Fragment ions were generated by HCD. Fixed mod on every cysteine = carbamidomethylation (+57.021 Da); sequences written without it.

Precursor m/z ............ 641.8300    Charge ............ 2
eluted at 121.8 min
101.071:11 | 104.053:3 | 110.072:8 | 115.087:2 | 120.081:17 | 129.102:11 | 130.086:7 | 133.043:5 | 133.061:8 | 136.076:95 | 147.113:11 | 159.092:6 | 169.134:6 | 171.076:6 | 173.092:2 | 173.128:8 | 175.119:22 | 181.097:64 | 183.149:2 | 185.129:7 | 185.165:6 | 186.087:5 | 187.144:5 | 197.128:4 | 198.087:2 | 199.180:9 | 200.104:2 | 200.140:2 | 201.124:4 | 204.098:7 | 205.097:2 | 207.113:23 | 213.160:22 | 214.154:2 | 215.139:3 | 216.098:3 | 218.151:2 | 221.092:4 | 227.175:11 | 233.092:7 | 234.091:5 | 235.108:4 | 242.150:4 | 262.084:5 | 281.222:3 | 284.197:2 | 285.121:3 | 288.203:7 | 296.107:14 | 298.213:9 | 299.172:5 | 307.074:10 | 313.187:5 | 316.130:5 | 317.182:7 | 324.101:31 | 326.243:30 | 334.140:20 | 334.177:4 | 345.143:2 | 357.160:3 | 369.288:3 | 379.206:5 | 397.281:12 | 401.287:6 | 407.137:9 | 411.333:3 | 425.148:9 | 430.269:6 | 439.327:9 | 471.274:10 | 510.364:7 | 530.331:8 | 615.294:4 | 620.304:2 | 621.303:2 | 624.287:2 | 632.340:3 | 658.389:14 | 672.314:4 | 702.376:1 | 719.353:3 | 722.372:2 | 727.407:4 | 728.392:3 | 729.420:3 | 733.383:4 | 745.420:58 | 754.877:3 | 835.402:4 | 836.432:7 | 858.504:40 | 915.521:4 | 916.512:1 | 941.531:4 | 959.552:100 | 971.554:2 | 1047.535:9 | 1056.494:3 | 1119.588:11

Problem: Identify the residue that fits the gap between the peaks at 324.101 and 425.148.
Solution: Observed difference: 101.047. Matching residue: threonine (T). Residue mass: 101.048.

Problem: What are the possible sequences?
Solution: YCTLSQEILR
Match confidence: very strong, 99%
Not ruled out: none

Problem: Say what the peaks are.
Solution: 101.071 -> immonium Q; 133.043 -> immonium C(cam); 136.076 -> immonium Y; 173.128 -> LS-CO internal; 175.119 -> y1; 187.144 -> TL-CO internal; 197.128 -> TL-H2O internal; 198.087 -> SQ-H2O internal; 199.180 -> IL-CO internal; 201.124 -> LS internal; 215.139 -> TL internal; 216.098 -> SQ internal; 227.175 -> IL internal; 234.091 -> CT-CO internal; 262.084 -> CT internal; 288.203 -> y2; 296.107 -> a2; 324.101 -> b2; 345.143 -> SQE internal; 401.287 -> y3; 407.137 -> b3-H2O; 425.148 -> b3; 471.274 -> y8-H2O++; 530.331 -> y4; 658.389 -> y5; 727.407 -> y6-H2O; 728.392 -> y6-NH3; 745.420 -> y6; 858.504 -> y7; 959.552 -> y8; 1119.588 -> y9